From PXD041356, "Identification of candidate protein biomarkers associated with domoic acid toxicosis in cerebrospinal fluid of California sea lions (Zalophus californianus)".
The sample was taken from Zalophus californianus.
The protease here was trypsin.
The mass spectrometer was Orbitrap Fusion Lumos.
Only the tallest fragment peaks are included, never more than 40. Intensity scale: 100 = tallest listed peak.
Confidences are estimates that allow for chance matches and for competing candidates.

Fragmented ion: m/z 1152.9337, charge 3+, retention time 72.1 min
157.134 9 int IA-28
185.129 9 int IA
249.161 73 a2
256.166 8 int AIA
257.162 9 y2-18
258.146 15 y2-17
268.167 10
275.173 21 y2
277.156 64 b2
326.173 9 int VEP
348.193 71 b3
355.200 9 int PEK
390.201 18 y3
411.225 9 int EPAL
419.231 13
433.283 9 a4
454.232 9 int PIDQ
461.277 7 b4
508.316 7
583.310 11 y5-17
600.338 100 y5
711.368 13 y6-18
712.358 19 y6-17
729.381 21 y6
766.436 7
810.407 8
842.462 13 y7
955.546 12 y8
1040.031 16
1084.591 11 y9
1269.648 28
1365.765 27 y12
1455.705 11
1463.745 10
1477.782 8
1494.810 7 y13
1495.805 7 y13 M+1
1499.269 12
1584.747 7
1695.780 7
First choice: YIAIASTTVETTEPEKEVEPALELLEPIDQK [90%]
Theoretical neutral mass: 3455.7811 Da
Explained intensity: 80%
Bond coverage: 12 of 30
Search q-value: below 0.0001
Source protein: Rab GDP dissociation inhibitor (GDI1, A0A6J2ECI9)
Location: 349-379
Neutral mass: 3455.779 Da
Residues whose order the peaks leave open: Y1-I2, A5-V18, P20-L22, P27-I28, Q30-K31